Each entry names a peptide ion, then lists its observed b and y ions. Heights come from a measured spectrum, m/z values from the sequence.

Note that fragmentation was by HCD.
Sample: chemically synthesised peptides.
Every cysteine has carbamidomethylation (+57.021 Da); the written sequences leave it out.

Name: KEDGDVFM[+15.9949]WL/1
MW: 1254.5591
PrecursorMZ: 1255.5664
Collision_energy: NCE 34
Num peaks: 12
258.145 15 b2
318.181 17 y2
373.172 20 b3
430.193 12 b4
465.217 20 y3
545.220 98 b5
612.285 8 y4
644.289 100 b6
711.353 2 y5
791.357 85 b7
938.392 27 b8
1124.472 17 b9

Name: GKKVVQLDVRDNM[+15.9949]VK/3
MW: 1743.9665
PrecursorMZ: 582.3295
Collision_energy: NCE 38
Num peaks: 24
147.113 90 y1
186.124 100 b2
246.181 27 y2
314.219 29 b3
389.697 4 y6(2+)
413.287 47 b4
439.232 98 y7(2+)
496.745 4 y8(2+)
507.260 18 y4
512.355 15 b5
553.287 9 y9(2+)
617.316 37 y10(2+)
622.286 5 y5
666.851 45 y11(2+)
676.886 25 b12(2+)
716.385 36 y12(2+)
778.388 30 y6
780.432 26 y13(2+)
868.525 11 b8
877.456 25 y7
992.483 19 y8
1105.567 21 y9
1233.626 10 y10
1332.694 7 y11

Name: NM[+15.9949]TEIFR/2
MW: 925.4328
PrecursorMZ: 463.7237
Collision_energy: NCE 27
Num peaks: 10
175.119 15 y1
262.086 47 b2
322.187 38 y2
363.133 4 b3
406.702 9 y6(2+)
435.271 36 y3
492.176 3 b4
564.314 47 y4
665.362 100 y5
812.397 4 y6

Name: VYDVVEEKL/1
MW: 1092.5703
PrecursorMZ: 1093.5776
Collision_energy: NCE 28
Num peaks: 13
260.197 19 y2
263.139 11 b2
378.166 90 b3
389.239 25 y3
477.234 100 b4
518.282 40 y4
576.303 31 b5
617.350 37 y5
705.345 38 b6
716.419 22 y6
831.446 12 y7
834.388 35 b7
962.483 19 b8